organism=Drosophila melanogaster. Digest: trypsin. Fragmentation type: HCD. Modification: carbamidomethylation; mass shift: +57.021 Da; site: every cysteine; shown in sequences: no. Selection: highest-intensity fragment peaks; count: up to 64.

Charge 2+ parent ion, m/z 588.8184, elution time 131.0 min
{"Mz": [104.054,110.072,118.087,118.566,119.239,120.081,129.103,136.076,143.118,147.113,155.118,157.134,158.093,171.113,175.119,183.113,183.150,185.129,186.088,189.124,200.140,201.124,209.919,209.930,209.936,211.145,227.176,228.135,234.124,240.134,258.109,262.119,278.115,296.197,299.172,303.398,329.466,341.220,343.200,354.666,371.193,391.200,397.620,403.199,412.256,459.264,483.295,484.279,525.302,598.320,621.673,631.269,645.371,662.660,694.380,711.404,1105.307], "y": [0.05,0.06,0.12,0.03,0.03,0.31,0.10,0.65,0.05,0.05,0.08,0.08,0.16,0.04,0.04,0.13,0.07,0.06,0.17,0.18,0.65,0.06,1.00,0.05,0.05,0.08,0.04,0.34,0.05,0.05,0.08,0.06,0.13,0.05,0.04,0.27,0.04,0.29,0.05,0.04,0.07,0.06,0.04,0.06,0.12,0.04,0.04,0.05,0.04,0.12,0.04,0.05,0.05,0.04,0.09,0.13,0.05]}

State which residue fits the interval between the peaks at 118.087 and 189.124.
The gap equals 71.037 and corresponds to alanine (A), which has a residue mass of 71.037.

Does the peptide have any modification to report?
Modifications to report: none.

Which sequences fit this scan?
NLLAADLYNAV - 0.99

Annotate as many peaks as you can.
- 136.076: Imm-Y
- 200.140: a2
- 228.135: b2
- 341.220: b3
- 189.124: y2
- 711.404: b7
- 118.087: y1
- 412.256: b4
- 598.320: b6
- 694.380: b7-NH3
- 258.109: int. AAD
- 371.193: int. LAAD
- 391.200: int. LYN
- 171.113: y2-H2O
- 483.295: b5

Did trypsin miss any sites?
No missed sites.